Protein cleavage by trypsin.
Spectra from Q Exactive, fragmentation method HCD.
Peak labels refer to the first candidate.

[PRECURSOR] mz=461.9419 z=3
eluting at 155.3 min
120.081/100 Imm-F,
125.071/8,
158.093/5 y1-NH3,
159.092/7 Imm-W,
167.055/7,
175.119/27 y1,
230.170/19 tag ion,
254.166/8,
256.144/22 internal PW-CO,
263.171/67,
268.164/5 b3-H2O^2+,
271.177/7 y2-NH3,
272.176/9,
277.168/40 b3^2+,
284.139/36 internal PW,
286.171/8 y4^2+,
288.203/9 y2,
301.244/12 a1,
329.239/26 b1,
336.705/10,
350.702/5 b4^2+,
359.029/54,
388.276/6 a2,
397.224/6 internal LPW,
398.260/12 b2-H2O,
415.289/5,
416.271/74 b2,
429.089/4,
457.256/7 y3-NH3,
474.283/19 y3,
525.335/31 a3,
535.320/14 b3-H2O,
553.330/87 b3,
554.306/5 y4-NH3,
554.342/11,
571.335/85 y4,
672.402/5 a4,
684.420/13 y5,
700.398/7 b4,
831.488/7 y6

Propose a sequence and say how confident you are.
[TMT6plex]-VSHFLPWIR
Certainty: 99%
Not ruled out: none close

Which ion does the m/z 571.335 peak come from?
That's y4 at m/z 571.335, in other words the last 4 residues (PWIR), charge 1+.